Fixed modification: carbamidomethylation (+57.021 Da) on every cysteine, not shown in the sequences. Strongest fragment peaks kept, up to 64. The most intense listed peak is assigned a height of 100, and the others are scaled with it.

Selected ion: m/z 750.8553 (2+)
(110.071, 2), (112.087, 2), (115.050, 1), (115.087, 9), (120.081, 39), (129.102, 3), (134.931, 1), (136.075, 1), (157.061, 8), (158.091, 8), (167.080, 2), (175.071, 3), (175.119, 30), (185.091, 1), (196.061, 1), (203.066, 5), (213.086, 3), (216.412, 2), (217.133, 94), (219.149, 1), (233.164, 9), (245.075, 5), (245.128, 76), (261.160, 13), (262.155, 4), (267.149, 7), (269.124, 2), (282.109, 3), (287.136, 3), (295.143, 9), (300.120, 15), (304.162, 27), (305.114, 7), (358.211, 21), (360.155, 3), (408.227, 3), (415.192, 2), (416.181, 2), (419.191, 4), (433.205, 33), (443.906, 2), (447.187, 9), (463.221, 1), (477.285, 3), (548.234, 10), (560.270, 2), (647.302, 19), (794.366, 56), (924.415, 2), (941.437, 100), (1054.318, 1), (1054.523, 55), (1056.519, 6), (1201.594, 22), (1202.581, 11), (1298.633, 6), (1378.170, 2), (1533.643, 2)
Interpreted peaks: 941.44 = y7; 217.13 = internal PF-CO; 245.13 = internal PF; 794.37 = y6; 1054.52 = y8; 120.08 = Imm-F; 433.21 = y3; 175.12 = y1; 304.16 = y2; 1201.59 = y9; 358.21 = internal PFL; 647.30 = y5; 300.12 = b3; 261.16 = internal FL; 548.23 = y4; 233.16 = internal FL-CO; 447.19 = b4; 295.14 = internal FF; 158.09 = y1-NH3; 267.15 = internal FF-CO; 1298.63 = y10; 245.08 = internal DE; 203.07 = b2; 419.19 = a4; 408.23 = internal FLF; 282.11 = b3-H2O; 360.16 = internal DPF; 175.07 = a2; 213.09 = internal DP; 287.14 = y2-NH3; 112.09 = Imm-R-NH3; 924.42 = y7-NH3; 415.19 = y3-H2O; 560.27 = b5; 416.18 = y3-NH3; 185.09 = internal DP-CO
Top candidate: SDPFLFFVDEER
P(correct): 99%
Calculated mass: 1499.6933 Da | Error: +1.9 ppm | Intensity explained: 91% | Cleavages seen: 10 of 11 | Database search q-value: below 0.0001 | Neutral mass: 1499.696 Da | Stretches of unproven order: S1-D2

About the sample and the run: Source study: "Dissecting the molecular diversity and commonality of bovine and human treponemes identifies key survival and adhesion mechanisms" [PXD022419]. The digest was prepared with trypsin. Instrument for these spectra: Q Exactive.